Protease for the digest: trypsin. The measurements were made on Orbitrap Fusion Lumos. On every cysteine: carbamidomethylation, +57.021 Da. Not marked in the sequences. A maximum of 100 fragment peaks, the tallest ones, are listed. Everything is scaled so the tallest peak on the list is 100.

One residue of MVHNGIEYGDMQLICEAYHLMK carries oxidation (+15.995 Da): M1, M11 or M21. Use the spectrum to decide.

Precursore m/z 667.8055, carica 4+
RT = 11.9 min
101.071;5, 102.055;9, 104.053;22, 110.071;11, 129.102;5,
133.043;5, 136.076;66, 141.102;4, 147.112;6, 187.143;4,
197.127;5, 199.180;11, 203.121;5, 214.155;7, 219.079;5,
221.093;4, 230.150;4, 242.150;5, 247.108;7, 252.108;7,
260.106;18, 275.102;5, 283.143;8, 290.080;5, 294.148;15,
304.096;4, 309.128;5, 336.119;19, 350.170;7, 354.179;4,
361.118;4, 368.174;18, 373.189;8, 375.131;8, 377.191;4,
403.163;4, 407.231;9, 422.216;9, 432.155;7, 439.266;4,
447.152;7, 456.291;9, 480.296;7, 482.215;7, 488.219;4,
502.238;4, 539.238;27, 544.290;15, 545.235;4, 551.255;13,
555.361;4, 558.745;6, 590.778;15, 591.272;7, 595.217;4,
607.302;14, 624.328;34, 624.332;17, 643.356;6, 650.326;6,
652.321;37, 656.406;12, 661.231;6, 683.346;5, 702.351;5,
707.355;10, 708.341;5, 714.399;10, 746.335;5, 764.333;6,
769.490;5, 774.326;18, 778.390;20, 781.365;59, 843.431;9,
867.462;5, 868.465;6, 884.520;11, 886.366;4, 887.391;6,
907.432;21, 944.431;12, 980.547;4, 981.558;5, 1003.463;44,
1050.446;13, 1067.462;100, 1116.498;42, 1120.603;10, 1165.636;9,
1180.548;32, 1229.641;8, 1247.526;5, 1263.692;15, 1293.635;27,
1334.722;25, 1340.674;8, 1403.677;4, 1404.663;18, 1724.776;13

Placement on M21 fits y8 at 1067.462, y9 at 1180.548 and y10 at 1293.635; placement on M11 does not. Putting the modification on M21 matches b6 at 652.321, b7 at 781.365 and y8 at 1067.462; putting it on M1 does not. Answer: M21 (MVHNGIEYGDMQLICEAYHLM[Oxidation]K).

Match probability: 99%
Fragment matches: 147.11 y1, 294.15 y2, 407.23 y3, 544.29 y4, 707.36 y5, 354.18 y5^2+, 778.39 y6, 907.43 y7, 1067.46 y8, 1180.55 y9, 590.78 y9^2+, 1293.64 y10, 1724.78 y14, 368.17 b3, 482.22 b4, 539.24 b5, 652.32 b6, 781.37 b7, 944.43 b8, 558.75 b10^2+, 1247.53 b11, 129.10 y1-H2O, 230.15 y2-CH4SO, 643.36 y5-CH4SO, 843.43 y7-CH4SO, 1003.46 y8-CH4SO, 1050.45 y8-NH3, 1403.68 y11-H2O, 1404.66 y11-NH3, 764.33 b7-NH3, 203.12 a2, 624.33 a6, 214.16 int(QL-CO), 221.09 int(YG), 242.15 int(QL), 252.11 int(HN), 260.11 int(MQ), 290.08 int(CE), 304.10 int(GDM), 309.13 int(HNG), 336.12 int(YGD), 361.12 int(CEA), 373.19 int(MQL), 375.13 int(DMQ), 403.16 int(ICE), 422.22 int(HNGI), 432.16 int(GDMQ), 488.22 int(DMQL), 101.07 imm Q, 102.06 imm E, 104.05 imm M, 110.07 imm H, 133.04 imm C(cam), 136.08 imm Y